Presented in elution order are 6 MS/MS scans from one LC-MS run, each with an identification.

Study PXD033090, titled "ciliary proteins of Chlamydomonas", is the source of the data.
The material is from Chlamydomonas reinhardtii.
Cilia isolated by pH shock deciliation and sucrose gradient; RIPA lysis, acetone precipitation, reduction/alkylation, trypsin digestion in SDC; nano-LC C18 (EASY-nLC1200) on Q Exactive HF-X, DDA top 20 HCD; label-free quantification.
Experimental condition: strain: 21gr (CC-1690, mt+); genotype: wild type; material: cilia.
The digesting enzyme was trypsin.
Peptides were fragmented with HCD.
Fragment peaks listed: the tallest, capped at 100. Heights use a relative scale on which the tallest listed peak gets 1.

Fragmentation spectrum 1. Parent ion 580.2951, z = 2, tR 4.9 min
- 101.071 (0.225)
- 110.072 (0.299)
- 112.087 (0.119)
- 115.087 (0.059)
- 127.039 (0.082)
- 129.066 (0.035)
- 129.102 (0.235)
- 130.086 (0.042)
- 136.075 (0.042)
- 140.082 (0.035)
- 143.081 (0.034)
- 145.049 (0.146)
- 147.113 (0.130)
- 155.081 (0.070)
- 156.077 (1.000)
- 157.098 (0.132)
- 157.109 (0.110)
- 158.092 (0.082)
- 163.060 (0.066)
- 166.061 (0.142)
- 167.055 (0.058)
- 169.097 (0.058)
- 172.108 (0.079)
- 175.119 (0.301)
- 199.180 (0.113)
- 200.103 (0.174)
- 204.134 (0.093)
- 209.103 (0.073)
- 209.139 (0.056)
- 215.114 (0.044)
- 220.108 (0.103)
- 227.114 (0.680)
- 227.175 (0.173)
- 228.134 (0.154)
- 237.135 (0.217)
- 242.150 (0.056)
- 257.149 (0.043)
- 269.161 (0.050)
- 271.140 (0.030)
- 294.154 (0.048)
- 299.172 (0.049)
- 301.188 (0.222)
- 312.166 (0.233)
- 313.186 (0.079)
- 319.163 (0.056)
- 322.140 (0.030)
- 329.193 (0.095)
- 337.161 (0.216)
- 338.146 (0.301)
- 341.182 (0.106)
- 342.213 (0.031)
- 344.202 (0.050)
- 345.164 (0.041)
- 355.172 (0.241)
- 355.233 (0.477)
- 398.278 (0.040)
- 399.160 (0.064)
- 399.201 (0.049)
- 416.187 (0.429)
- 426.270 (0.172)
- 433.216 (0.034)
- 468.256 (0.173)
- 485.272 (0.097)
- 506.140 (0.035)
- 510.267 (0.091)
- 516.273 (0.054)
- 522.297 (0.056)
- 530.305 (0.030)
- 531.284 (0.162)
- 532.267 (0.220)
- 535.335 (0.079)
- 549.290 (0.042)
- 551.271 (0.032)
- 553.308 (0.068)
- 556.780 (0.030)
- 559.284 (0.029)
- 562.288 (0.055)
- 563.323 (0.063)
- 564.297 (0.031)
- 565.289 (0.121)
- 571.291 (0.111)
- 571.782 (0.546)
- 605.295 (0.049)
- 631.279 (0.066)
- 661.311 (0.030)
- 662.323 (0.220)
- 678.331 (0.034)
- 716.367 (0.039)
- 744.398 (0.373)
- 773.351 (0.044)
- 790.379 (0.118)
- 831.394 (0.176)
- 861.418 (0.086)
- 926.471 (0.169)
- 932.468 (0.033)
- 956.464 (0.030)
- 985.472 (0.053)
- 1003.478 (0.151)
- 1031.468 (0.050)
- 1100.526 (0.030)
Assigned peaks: y1+ = 175.119 | y7+ = 605.295 | y8+ = 662.323 | y9+ = 790.379 | y10+ = 861.418 | b2+ = 157.098 | b3+ = 228.134 | b4+ = 299.172 | b13+ = 985.472 | y1-H2O+ = 157.109 | y1-NH3+ = 158.092 | y3-H2O+ = 329.193 | y7-H2O++ = 294.154 | y9-NH3+ = 773.351 | a2+ = 129.102 | precursor-H2O++ = 571.291 | precursor-NH3++ = 571.782 | Imm-Q = 101.071 | Imm-R-NH3 = 112.087
Candidate: GVAAAQGGGGSTAR, 95%
Modifications: none | Molecular formula: C45H78N18O18 | Backbone bonds with an ion: 7 of 13 | From protein: Uncharacterized protein (CHLRE_04g216000v5, A0A2K3DTQ6) | Observed mass: 1158.576 Da

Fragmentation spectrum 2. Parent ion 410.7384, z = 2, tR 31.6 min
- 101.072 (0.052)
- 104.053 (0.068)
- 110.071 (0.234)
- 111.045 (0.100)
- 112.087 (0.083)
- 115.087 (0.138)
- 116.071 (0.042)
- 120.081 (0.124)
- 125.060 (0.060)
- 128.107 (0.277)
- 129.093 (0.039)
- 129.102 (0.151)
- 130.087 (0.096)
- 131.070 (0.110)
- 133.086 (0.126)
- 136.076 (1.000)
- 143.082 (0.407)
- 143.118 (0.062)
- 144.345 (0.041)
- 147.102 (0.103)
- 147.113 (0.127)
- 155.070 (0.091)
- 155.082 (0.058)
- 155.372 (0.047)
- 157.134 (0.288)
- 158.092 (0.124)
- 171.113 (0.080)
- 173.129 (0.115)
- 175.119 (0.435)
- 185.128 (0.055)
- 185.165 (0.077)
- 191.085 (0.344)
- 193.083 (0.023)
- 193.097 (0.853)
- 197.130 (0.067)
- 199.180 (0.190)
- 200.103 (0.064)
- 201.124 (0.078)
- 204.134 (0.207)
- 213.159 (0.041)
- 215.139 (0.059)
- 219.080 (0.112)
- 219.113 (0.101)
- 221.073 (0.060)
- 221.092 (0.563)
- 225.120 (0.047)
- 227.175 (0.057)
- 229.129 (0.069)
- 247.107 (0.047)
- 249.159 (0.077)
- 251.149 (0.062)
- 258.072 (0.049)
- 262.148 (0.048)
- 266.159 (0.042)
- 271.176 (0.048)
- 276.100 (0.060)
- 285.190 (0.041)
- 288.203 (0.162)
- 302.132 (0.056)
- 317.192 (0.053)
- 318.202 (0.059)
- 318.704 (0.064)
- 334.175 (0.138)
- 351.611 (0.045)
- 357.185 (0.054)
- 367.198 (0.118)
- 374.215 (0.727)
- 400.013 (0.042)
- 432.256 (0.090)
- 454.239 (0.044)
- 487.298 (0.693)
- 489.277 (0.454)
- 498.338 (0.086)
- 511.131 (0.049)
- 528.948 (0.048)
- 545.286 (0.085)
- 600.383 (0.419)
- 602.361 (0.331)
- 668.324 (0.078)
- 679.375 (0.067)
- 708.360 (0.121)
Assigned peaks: y1+ = 175.119 | y3+ = 317.192 | y4+ = 374.215 | y5+ = 487.298 | y6+ = 600.383 | b2+ = 221.092 | b3+ = 334.175 | y1-NH3+ = 158.092 | y2-NH3+ = 229.129 | y4-NH3+ = 357.185 | a2+ = 193.097 | internal AA-CO = 115.087 | internal AA = 143.082 | internal LG-CO = 143.118 | internal LG = 171.113 | internal LL-CO = 199.180 | internal GAA = 200.103 | internal LL = 227.175 | Imm-R-NH3 = 112.087 | Imm-Y = 136.076
Candidate: GYLLGAAR, 98%
Modifications: none | Molecular formula: C37H61N11O10 | Backbone bonds with an ion: 5 of 7 | From protein: monodehydroascorbate reductase (NADH) (CHLRE_17g712100v5, A0A2K3CPN0) | Observed mass: 819.462 Da

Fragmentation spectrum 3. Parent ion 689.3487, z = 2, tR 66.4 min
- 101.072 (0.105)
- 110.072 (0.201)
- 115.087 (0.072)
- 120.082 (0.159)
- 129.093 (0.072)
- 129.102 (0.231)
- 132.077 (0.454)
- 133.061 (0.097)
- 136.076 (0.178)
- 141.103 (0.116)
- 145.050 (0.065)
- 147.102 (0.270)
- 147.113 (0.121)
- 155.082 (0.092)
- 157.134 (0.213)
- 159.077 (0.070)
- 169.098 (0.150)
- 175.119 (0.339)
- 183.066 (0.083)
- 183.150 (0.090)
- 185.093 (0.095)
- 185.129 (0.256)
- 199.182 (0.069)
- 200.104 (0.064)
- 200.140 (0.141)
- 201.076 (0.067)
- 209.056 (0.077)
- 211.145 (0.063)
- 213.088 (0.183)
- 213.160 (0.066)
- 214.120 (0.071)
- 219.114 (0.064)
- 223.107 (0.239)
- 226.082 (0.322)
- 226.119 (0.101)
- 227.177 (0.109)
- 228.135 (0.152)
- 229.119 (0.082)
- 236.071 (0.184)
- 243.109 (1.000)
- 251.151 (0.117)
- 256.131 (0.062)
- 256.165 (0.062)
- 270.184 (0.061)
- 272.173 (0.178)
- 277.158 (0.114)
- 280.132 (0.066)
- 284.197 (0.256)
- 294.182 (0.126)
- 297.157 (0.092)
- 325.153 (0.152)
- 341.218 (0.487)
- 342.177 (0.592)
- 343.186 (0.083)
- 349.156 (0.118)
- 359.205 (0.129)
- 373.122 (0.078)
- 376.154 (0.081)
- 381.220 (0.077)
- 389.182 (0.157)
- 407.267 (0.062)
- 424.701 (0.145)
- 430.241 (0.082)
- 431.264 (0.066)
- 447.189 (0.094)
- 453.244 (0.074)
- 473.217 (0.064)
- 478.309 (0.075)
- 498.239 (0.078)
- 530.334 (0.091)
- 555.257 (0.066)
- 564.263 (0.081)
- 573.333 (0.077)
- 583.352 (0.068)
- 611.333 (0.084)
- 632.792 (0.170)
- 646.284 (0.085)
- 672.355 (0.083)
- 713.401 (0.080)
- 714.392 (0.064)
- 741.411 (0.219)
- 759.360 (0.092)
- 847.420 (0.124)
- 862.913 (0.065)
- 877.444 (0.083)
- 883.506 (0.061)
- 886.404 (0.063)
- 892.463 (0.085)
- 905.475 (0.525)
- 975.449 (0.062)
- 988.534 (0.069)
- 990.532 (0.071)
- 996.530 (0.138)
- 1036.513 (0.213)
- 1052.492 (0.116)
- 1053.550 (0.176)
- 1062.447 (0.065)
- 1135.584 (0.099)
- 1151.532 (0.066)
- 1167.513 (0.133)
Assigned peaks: y1+ = 147.113 | y5+ = 530.334 | y8+ = 905.475 | y8++ = 453.244 | y9+ = 1036.513 | y10+ = 1135.584 | b2+ = 243.109 | b3+ = 342.177 | b4+ = 473.217 | y1-H2O+ = 129.102 | b2-NH3+ = 226.082 | b3-NH3+ = 325.153 | internal PYD = 376.154 | internal PYDA = 447.189 | internal PYDAQA = 646.284 | Imm-Q = 101.072 | Imm-Y = 136.076
Candidate: NQVMPYDAQALK, 90%
Modifications: none | Molecular formula: C60H96N16O19S | Backbone bonds with an ion: 5 of 11 | From protein: Uncharacterized protein (CHLRE_01g052150v5, A0A2K3E846) | Observed mass: 1376.683 Da

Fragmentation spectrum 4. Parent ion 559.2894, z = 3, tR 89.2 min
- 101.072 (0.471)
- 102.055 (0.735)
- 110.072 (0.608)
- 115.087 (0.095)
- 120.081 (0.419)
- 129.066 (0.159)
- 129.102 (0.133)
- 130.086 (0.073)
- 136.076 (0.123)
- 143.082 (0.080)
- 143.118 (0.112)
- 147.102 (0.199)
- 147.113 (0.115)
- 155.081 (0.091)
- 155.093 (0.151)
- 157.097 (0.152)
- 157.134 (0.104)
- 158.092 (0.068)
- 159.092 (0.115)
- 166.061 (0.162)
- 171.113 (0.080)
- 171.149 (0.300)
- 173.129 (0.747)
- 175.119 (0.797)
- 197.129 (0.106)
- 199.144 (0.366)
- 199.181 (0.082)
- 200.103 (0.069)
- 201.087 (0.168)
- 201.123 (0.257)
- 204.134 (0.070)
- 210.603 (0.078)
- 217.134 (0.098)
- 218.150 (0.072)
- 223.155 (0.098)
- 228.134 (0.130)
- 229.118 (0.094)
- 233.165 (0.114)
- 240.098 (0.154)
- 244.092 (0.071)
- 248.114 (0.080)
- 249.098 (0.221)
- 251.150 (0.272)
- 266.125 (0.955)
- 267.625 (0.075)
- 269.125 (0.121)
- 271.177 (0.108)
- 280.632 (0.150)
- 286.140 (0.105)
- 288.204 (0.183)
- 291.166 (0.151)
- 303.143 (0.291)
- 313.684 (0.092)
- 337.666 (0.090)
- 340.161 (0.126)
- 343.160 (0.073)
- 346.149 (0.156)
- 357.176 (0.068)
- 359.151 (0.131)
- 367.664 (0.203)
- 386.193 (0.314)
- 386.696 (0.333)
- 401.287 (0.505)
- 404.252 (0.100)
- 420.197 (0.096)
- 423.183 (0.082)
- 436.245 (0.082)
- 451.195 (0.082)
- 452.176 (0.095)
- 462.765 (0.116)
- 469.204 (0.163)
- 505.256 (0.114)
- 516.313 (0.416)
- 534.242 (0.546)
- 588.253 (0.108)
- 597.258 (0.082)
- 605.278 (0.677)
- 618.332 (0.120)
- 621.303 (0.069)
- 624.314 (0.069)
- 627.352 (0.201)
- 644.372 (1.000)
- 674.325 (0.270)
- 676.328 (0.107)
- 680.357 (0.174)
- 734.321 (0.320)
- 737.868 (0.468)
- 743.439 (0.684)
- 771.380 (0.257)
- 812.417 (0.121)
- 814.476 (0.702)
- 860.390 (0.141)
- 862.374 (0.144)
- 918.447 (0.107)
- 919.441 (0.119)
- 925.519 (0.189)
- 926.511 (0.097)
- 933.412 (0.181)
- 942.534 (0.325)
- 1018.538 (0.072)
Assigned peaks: y1+ = 175.119 | y2+ = 288.204 | y3+ = 401.287 | y4+ = 516.313 | y5+ = 644.372 | y6+ = 743.439 | y7+ = 814.476 | y8+ = 942.534 | b2+ = 266.125 | b4+ = 420.197 | b4++ = 210.603 | b5+ = 534.242 | b5++ = 267.625 | b6+ = 605.278 | b6++ = 303.143 | b7+ = 734.321 | b7++ = 367.664 | b8+ = 862.374 | b9+ = 933.412 | y1-NH3+ = 158.092 | y2-NH3+ = 271.177 | y5-NH3+ = 627.352 | y5-H2O++ = 313.684 | y8-H2O++ = 462.765 | b2-H2O+ = 248.114 | b2-NH3+ = 249.098 | b3-NH3+ = 346.149 | b6-NH3+ = 588.253 | b7-NH3++ = 359.151 | b8-NH3++ = 423.183 | internal AV-CO = 143.118 | internal PG = 155.081 | internal AV = 171.113 | internal QA = 200.103 | internal AE = 201.087 | internal DL-CO = 201.123 | internal VQ = 228.134 | internal DL = 229.118 | internal QD = 244.092 | internal PGN = 269.125 | internal PGNA = 340.161 | internal VQD = 343.160 | internal QDL = 357.176 | internal PGNAE = 469.204 | internal PGNAEQ = 597.258 | Imm-Q = 101.072 | Imm-E = 102.055 | Imm-H = 110.072
Candidate: HQPGNAEQAVQDLIR, 99%
Modifications: none | Molecular formula: C70H114N24O24 | Backbone bonds with an ion: 12 of 14 | From protein: Uncharacterized protein (CHLRE_14g630200v5, A0A2K3CYM6) | Observed mass: 1674.846 Da

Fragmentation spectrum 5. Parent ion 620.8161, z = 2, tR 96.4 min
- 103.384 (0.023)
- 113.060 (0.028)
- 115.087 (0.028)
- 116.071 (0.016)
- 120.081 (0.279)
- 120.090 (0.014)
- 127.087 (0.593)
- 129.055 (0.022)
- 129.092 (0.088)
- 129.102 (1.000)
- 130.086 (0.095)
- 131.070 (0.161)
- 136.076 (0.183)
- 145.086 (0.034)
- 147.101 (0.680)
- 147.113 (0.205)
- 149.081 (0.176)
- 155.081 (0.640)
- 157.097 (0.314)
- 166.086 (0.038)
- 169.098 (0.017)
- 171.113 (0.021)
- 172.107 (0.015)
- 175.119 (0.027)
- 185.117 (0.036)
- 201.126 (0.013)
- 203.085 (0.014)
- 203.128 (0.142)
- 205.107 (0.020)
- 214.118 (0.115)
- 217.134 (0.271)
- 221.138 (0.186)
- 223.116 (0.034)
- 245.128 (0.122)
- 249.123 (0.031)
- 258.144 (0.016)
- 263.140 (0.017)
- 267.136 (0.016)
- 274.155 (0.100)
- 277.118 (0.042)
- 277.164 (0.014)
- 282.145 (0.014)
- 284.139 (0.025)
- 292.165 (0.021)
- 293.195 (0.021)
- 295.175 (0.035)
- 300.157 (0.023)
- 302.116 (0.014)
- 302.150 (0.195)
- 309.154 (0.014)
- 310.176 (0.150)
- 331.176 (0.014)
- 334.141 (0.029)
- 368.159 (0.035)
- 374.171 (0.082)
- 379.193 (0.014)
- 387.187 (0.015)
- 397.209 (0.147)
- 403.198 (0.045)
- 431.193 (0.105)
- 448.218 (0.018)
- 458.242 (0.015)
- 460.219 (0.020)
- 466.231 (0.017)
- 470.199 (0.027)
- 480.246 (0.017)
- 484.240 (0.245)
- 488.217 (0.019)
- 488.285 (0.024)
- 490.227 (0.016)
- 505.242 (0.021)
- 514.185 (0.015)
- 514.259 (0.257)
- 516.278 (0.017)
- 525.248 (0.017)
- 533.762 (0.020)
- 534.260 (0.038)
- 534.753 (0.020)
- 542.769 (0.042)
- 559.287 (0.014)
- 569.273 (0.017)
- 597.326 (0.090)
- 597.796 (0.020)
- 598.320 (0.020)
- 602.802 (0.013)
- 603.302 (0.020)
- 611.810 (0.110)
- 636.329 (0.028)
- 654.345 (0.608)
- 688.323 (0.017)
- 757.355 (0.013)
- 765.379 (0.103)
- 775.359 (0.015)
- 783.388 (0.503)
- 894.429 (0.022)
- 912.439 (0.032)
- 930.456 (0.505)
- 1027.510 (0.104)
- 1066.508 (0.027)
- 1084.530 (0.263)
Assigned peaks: y1+ = 147.113 | y2+ = 310.176 | y3+ = 397.209 | y4+ = 484.240 | y5+ = 597.326 | y6+ = 654.345 | y7+ = 783.388 | y8+ = 930.456 | y9+ = 1027.510 | y9++ = 514.259 | y10+ = 1084.530 | y10++ = 542.769 | b2+ = 157.097 | b3+ = 214.118 | b5+ = 458.242 | y1-NH3+ = 130.086 | y2-H2O+ = 292.165 | y3-H2O+ = 379.193 | y4-H2O+ = 466.231 | y6-H2O+ = 636.329 | y7-H2O+ = 765.379 | y8-H2O+ = 912.439 | y10-H2O++ = 533.762 | y10-NH3++ = 534.260 | b6-H2O+ = 569.273 | a2+ = 129.102 | precursor-H2O++ = 611.810 | internal GP-CO = 127.087 | internal GP = 155.081 | internal GL = 171.113 | internal LS = 201.126 | internal PF-CO = 217.134 | internal PF = 245.128 | internal FE-CO = 249.123 | internal GLS = 258.144 | internal FE = 277.118 | internal EGL-H2O = 282.145 | internal EGL = 300.157 | internal GPF = 302.150 | internal FEG = 334.141 | internal PFE = 374.171 | internal EGLS = 387.187 | internal GPFE = 431.193 | Imm-F = 120.081 | Imm-Y = 136.076
Candidate: GVGPFEGLSSYK, 99%
Modifications: none | Molecular formula: C57H85N13O18 | Backbone bonds with an ion: 10 of 11 | From protein: Uncharacterized protein (CHLRE_06g278194v5, A8J907) | Observed mass: 1239.618 Da

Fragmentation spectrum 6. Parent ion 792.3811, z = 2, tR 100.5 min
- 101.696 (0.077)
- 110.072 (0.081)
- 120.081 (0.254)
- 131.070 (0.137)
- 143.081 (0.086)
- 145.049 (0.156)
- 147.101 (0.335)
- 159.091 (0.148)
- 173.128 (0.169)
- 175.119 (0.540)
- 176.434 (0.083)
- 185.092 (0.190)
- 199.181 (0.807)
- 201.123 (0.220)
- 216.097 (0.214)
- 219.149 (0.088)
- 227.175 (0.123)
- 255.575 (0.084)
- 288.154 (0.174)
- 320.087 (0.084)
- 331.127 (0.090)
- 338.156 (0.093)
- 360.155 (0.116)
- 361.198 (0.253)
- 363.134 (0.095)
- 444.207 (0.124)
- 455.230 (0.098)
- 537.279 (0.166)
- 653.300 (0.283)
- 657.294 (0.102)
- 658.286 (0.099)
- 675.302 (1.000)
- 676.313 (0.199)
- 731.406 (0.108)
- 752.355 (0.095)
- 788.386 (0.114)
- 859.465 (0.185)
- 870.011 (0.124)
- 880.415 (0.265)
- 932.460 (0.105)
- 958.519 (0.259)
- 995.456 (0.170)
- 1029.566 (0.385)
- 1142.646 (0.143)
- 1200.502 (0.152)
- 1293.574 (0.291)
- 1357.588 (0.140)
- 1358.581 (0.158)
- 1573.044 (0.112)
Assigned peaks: y1+ = 175.119 | y2+ = 361.198 | y4+ = 653.300 | y8+ = 995.456 | y12+ = 1357.588 | b2+ = 227.175 | a2+ = 199.181 | internal SAG = 216.097 | internal SAGM[Oxidation] = 363.134 | Imm-W = 159.091 | y12+ iso1 = 1358.581
Candidate: LISAGM[Oxidation]DGAVYEWR, 90%
Modifications: oxidation on M6 | Molecular formula: C70H106N18O22S | Backbone bonds with an ion: 5 of 13 | From protein: Uncharacterized protein (CHLRE_04g217914v5, A0A2K3DTF4) | Observed mass: 1582.748 Da